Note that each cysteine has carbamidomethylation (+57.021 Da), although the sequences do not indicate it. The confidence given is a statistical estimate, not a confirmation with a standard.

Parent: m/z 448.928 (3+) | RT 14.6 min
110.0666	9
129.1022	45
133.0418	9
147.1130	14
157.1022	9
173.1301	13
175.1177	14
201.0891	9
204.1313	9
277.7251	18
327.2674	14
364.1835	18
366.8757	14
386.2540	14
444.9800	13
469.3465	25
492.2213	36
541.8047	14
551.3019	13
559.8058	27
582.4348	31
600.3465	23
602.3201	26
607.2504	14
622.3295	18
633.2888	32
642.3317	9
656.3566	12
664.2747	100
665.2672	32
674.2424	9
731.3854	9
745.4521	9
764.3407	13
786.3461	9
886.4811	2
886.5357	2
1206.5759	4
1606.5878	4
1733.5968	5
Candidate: KKLVIVGDGACGK (confidence 99%)
Modifications: only the fixed ones
Share of listed intensity explained: 40%
Cleavages seen: 8 of 12
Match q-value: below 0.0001
Residues the ladder does not order: L3-V4, G9-C11
Peak assignments:
- y1 +K, 147.1130
- y2 +G, 204.1313
- y5 +GAC, 492.2213
- y6 +D, 607.2504
- y7 +G, 664.2747
- b2^2+ +KK, 129.1022
- b4 +LV, 469.3465
- b5 +I, 582.4348
- imm C(cam), 133.0418

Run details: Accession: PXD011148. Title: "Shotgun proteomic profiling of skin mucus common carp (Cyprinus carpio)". Biological source: Cyprinus carpio. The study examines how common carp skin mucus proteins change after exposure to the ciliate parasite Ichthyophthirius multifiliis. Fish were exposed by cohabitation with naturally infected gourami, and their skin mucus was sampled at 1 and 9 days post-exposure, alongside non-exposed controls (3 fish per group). Sample details: material: skin mucus; treatment: Ichthyophthirius multifiliis exposure by cohabitation; time: 9 days post-exposure; group: exposed 9 days. Peptides were generated by digestion with trypsin. For these measurements the instrument was TripleTOF 5600.